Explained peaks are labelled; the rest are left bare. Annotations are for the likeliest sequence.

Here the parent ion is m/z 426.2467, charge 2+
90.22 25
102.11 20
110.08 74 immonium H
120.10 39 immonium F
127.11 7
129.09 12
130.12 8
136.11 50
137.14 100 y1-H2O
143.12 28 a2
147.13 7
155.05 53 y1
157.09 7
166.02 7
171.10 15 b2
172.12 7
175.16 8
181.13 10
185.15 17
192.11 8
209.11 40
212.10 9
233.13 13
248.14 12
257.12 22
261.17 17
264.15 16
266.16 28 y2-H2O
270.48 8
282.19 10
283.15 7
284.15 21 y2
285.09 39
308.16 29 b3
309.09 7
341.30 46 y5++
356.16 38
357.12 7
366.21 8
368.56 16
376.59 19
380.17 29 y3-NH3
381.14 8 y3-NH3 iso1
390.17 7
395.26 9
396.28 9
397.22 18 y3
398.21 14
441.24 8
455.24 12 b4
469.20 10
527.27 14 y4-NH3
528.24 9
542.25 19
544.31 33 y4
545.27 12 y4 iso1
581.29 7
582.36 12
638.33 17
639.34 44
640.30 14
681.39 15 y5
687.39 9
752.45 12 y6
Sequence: VAHFLEK[+8.0142]
How sure: confident, 99%
Elemental formula: C34[13C]6H62N8[15N]2O10
Calculated mass: 850.4792 Da
Matched intensity: 47%
Backbone bonds with an ion: 6 of 6
Organism: Homo sapiens
Measured neutral mass: 850.479 Da
Order taken from the database: none

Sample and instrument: The sample analysed here came from Homo sapiens. Analysis was carried out on Orbitrap Fusion. The fragment scans are low resolution (about ±0.5 m/z).